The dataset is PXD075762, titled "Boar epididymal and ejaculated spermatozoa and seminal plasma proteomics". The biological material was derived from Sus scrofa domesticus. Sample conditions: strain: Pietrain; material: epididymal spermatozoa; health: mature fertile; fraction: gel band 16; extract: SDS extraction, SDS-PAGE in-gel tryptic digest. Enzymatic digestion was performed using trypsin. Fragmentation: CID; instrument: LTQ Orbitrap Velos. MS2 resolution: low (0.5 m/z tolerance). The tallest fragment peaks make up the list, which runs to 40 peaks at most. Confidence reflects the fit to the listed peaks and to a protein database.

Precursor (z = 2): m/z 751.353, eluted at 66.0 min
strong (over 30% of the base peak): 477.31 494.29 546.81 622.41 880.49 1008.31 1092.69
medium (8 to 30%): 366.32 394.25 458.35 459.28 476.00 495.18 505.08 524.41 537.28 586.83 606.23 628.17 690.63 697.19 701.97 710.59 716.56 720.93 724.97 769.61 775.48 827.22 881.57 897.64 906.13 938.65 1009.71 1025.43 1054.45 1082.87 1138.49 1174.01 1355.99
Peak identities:
459.28 b4-H2O
477.31 b4
494.29 y4
495.18 y4 13C
586.83 y9++
622.41 y5
769.61 y6
880.49 b7
881.57 b7 13C
897.64 y7
1008.31 b8
1025.43 y8
Sequence: (fo)-TVTFQQFQEAM(ox)K - 0.90
Calculated mass: 1500.6919 Da
Bond coverage: 6 of 11
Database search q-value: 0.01
From protein: Tubulin polymerization promoting protein family member 2 (TPPP2, A0A8D0QLY7)
Residues: 64-75
Species: Sus scrofa
Precursor neutral mass: 1500.691 Da
Order not fixed by the main ion series: T1-T3, E9-K12